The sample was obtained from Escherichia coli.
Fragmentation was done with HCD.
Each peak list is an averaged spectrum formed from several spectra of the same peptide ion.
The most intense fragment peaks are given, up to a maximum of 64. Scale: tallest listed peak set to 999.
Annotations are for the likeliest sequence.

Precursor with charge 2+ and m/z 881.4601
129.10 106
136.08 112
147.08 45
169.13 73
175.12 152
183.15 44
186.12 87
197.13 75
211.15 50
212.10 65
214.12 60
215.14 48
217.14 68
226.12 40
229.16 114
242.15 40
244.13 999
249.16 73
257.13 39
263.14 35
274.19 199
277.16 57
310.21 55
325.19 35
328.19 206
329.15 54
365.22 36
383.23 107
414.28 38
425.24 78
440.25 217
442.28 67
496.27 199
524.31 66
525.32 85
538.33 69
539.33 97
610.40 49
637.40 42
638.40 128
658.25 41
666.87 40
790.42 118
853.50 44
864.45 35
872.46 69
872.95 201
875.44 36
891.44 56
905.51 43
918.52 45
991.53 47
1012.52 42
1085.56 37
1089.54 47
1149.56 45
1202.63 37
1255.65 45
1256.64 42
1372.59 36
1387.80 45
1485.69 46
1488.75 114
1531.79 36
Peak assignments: 175.12 y1, 274.19 y2, 991.53 y8, 496.27 y8++, 666.87 y11++, 214.12 b2, 1488.75 b13, 875.44 y7-NH3, 1089.54 y9-NH3, 1202.63 y10-NH3, 1531.79 y13-NH3, 186.12 a2, 872.46 precursor-H2O++, 872.95 precursor-NH3++, 328.19 internal-LDV
Hits:
1. NVSELLDVFERGEVR: strong
Calculated monoisotopic mass: 1760.9057 Da | Cleavages seen: 5 of 14 | Protein's organism: Escherichia coli | Order not shown by the fragments: N1-V2, S3-E4, L5-D7, V8-E13